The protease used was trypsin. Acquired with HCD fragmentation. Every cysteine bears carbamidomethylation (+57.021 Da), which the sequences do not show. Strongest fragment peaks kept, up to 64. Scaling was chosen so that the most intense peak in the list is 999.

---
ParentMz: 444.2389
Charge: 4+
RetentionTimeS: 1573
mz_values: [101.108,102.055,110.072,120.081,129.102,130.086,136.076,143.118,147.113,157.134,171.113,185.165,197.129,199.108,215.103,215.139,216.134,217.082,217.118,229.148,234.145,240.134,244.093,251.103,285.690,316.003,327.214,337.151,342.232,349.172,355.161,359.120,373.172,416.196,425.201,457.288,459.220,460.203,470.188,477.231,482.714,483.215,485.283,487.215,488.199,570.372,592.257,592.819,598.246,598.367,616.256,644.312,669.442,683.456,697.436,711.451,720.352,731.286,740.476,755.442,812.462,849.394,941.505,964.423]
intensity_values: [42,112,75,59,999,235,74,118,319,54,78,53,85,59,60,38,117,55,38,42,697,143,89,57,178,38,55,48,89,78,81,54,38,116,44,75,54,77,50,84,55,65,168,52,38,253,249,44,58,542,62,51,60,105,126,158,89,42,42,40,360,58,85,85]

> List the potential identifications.
- LGIRSALVDEKDQDSK, 99%

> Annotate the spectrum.
- y1, 147.113
- y2, 234.145
- y3, 349.172
- y4, 477.231
- y5, 592.257
- y6, 720.352
- y7, 849.394
- y7²⁺, 425.201
- y8, 964.423
- y8²⁺, 482.714
- b2, 171.113
- b6, 598.367
- b7, 711.451
- y1-H2O, 129.102
- y1-NH3, 130.086
- y2-H2O, 216.134
- y2-NH3, 217.118
- y4-H2O, 459.220
- y4-NH3, 460.203
- y7-H2O²⁺, 416.196
- a2, 143.118
- a6, 570.372
- a7, 683.456
- internal-VD, 215.103
- internal-DQ, 244.093
- internal-GIR, 327.214
- internal-DEK-H2O, 355.161
- internal-DQD, 359.120
- internal-DEK, 373.172
- internal-KDQD, 487.215
- internal-DEKD, 488.199
- imm(K), 101.108
- imm(E), 102.055
- y8²⁺ isotope, 483.215

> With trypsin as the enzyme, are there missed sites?
2 found, after R4 and K11.

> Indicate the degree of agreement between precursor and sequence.
Theoretical m/z 444.2390; mass error -0.2 ppm.